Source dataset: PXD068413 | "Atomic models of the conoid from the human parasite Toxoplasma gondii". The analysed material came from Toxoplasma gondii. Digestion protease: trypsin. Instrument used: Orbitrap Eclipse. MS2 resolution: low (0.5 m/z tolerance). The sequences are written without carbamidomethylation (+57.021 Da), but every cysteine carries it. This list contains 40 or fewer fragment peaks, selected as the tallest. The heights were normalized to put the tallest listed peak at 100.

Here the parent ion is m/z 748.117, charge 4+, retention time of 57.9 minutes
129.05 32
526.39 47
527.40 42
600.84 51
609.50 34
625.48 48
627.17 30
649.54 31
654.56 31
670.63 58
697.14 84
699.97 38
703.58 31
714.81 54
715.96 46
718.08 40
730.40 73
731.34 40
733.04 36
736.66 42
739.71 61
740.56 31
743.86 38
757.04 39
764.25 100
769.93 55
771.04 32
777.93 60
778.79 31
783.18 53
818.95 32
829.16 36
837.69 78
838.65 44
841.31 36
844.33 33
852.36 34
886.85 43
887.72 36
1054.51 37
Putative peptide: FSVHDKDM[Oxidation]KLVFGDEEDEQVVHTLR (confidence 90%)
Modified residues: oxidation on M8
Calculated mass: 2988.4287 Da
Matched intensity: 24%
Cleavages seen: 7 of 24
Peak assignments: y(4) = 526.39, y(5) = 625.48, y(7) = 852.36, y(13)(2+) = 764.25, y(14)(2+) = 837.69, b(10)(2+) = 609.50, b(17)(3+) = 670.63, precursor-H2O(4+) = 743.86